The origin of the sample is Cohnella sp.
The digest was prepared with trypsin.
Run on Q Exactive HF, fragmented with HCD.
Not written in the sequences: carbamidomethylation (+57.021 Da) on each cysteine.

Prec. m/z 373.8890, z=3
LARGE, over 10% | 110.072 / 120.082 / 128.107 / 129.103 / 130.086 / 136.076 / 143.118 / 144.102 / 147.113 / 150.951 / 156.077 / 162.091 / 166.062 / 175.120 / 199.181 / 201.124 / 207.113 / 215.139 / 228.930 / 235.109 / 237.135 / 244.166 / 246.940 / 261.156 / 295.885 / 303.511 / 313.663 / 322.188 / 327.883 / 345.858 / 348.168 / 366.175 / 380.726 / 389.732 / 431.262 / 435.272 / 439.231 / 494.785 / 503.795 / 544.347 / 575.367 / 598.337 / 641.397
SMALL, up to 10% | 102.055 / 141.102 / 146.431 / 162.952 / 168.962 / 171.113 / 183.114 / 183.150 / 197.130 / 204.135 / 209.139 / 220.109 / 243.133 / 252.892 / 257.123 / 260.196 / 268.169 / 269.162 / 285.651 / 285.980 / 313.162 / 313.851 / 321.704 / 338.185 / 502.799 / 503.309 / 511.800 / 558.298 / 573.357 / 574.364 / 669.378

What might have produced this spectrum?
IEVHPLGIGGK 0.99

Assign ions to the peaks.
immonium E at 102.055; immonium H at 110.072; y1-H2O at 129.103; y1-NH3 at 130.086; y1 at 147.113; y2 at 204.135; a2 at 215.139; b2 at 243.133; y3 at 261.156; int. EVH-H2O at 348.168; int. EVH at 366.175; y8++ at 389.732; y5 at 431.262; y10-H2O++ at 494.785; y10++ at 503.795; y6 at 544.347; b5-H2O at 558.298; y7 at 641.397